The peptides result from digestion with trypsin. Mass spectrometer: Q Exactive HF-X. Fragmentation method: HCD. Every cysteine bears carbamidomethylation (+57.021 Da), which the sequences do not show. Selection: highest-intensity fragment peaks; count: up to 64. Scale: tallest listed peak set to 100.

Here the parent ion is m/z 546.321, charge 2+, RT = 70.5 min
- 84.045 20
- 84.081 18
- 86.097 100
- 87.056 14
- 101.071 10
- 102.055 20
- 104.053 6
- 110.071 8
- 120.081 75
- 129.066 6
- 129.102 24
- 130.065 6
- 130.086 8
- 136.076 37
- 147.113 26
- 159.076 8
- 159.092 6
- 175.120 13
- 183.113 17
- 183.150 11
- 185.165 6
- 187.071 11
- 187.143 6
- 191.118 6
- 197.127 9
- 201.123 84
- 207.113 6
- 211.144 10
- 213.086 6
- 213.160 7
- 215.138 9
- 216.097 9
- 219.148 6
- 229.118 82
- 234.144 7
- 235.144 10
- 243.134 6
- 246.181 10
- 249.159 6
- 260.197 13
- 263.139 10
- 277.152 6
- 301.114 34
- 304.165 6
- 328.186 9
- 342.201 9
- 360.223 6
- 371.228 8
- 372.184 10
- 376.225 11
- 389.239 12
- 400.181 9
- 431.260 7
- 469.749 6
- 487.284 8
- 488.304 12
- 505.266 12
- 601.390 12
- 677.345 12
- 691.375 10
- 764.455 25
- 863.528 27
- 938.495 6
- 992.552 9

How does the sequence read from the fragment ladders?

Neutral mass 1090.627 Da (precursor m/z 546.321, 2+).

y-ion ladder, read starting at the C-terminus, from H2O plus a proton (19.018):
y1 147.113: +128.095 = K
y2 260.197: +113.084 = L/I
y3 389.239: +129.042 = E
y4 488.304: +99.065 = V
y5 601.390: +113.086 = L/I
y6 764.455: +163.065 = Y
y7 863.528: +99.073 = V
Taking the last y ion from MH+ leaves 228.11 = a mass that would fit D + L/I, or E + V, or M + P

Start at 1.007 (a proton) and follow the b series from the N-terminus:
b2 229.118: +228.111 = a mass that would fit D + L/I, or E + V, or M + P
b3 328.186: +99.068 = V

The steps fix <gap 228.111>VYLVELK, where a mass stands for residues that they leave open. L is written for L/I.

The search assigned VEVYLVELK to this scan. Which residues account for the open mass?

The gap of 228.111 is VE, calculated 228.111.
The peptide's calculated mass is 1090.627 Da.

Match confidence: 99%
Annotation: imm. E-H2O (84.045); imm. K-NH3 (84.081); imm. L/I (86.097); imm. E (102.055); y1-H2O (129.102); y1-NH3 (130.086); imm. Y (136.076); y1 (147.113); internal LV-CO (185.165); a2 (201.123); internal LV (213.160); internal EL-CO (215.138); b2 (229.118); internal VY-CO (235.144); internal EL (243.134); internal YL-CO (249.159); y2 (260.197); internal VY (263.139); internal YL (277.152); b3 (328.186); internal LVE (342.201); y3-H2O (371.228); internal VYL (376.225); y3 (389.239); y4 (488.304); internal EVYL (505.266); y5 (601.390); y6 (764.455); y7 (863.528)